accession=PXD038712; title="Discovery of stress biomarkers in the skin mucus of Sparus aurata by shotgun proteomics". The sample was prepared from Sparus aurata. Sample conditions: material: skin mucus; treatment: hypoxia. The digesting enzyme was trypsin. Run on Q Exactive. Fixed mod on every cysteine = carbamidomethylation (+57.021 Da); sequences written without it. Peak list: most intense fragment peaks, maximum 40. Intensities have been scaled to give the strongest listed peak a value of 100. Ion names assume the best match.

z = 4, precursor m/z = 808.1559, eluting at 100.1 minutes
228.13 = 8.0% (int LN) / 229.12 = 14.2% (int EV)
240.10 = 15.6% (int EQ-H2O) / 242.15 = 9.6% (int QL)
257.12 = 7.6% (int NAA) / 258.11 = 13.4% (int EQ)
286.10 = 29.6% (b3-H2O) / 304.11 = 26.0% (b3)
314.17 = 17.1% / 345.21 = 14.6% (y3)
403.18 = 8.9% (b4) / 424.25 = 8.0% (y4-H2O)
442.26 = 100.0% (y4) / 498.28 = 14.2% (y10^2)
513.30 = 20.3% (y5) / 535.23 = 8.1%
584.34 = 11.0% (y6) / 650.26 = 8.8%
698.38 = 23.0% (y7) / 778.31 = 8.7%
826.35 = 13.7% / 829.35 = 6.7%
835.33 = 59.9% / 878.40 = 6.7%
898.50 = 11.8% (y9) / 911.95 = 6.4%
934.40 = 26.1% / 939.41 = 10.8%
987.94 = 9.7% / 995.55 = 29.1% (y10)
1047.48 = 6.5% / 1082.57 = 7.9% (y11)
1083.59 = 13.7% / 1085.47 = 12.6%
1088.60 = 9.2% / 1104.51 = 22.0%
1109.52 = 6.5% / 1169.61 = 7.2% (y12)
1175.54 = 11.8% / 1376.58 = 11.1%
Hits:
#1 SSEVEQLSQSEDHLHLLQSSPSLNAAPPTK [highly likely]
PTMs: none | Calculated monoisotopic mass: 3228.5899 Da | Share of listed intensity explained: 58% | Cleavages seen: 11 of 29 | Order not shown by the fragments: S1-E3, E5-Q18, S22-L23, P28-K30
Further peaks fit a co-eluting peptide: GPTDETEVQQYAGLVGQDCAER, charge 3, m/z 808.37; its peaks: 535.23 y4, 650.26 y5, 778.31 y6, 829.35 b8, 835.33 y7, 934.40 y8, 1047.48 y9, 1085.47 b10, 1104.51 y10, 1175.54 y11, 1376.58 b13